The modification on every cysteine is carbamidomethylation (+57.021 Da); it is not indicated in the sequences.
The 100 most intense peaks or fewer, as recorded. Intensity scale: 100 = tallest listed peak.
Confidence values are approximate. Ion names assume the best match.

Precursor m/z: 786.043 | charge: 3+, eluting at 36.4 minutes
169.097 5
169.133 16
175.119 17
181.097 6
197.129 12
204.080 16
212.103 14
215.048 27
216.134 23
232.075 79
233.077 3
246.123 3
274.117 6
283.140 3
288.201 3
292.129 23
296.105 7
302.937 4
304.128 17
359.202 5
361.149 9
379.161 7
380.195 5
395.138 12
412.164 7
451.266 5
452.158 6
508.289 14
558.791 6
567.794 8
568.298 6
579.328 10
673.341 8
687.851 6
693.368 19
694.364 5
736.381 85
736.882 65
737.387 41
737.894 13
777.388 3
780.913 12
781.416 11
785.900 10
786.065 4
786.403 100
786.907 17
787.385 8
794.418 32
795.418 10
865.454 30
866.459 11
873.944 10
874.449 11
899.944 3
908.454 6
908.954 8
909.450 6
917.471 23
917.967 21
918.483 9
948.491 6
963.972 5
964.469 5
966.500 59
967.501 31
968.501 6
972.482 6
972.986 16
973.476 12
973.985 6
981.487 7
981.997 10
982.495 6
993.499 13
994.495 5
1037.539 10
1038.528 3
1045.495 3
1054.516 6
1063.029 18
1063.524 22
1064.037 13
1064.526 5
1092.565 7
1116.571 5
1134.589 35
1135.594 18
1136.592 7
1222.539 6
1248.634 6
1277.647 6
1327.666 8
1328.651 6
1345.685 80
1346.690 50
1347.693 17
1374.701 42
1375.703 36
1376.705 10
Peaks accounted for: 175.119 y1 +R, 288.201 y2 +L, 451.266 y3 +Y, 508.289 y4 +G, 579.328 y5 +A, 693.368 y6 +N, 794.418 y7 +T, 865.454 y8 +A, 966.500 y9 +T, 1037.539 y10 +A, 1134.589 y11 +P, 567.794 y11²⁺, 1248.634 y12 +N, 1345.685 y13 +P, 673.341 y13²⁺, 780.913 y15²⁺ +SK, 873.944 y16²⁺ +W, 917.471 y17²⁺ +S, 981.487 y18²⁺ +Q, 1063.029 y19²⁺ +Y, 232.075 b2 +AC, 395.138 b3 +Y, 1222.539 b10, 777.388 y7-NH3, 948.491 y9-H2O, 1116.571 y11-H2O, 558.791 y11-H2O²⁺, 1327.666 y13-H2O, 1328.651 y13-NH3, 908.454 y17-H2O²⁺, 908.954 y17-NH3²⁺, 972.482 y18-H2O²⁺, 972.986 y18-NH3²⁺, 1054.516 y19-NH3²⁺, 204.080 a2, 169.097 int. PA, 212.103 int. PN, 216.134 int. SK, 246.123 int. SW-CO, 274.117 int. SW, 283.140 int. NPA, 292.129 int. YQ, 361.149 int. SWS, 379.161 int. YQS, 380.195 int. PNPA, 452.158 int. CYQ, 233.077 b2 isotope, 568.298 y11²⁺ isotope, 781.416 y15²⁺ isotope, 795.418 y7 isotope, 866.459 y8 isotope, 874.449 y16²⁺ isotope, 909.450 y17-NH3²⁺ isotope, 917.967 y17²⁺ isotope, 967.501 y9 isotope, 968.501 y9 2nd isotope, 981.997 y18²⁺ isotope, 982.495 y18²⁺ 2nd isotope, 1063.524 y19²⁺ isotope, 1135.594 y11 isotope, 1136.592 y11 2nd isotope, 1346.690 y13 isotope, 1347.693 y13 2nd isotope
Candidate sequences:
* ACYQSWSKPNPATATNAGYLR (99%)
PTMs: only the fixed ones
Molecular formula: C103H154N30O32S
Explained intensity: 60%
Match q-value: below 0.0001
Protein match: Flavin-dependent thymidylate synthase (thyX, Q0RDU1)
Location: 49-69
Measured neutral mass: 2355.107 Da
Probably mixed in: VPPGQVYTQIESPR (2+, m/z 785.92): 197.129 b2, 359.202 y3, 993.499 y8, 1092.565 y9, 1277.647 y11, 1374.701 y12

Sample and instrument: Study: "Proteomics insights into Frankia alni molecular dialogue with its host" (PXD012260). Organism: Frankia alni ACN14a. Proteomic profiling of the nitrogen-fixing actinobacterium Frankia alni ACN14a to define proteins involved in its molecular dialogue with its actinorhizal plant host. The sample: strain: ACN14a. Protease for the digest: trypsin. The data come from Q Exactive.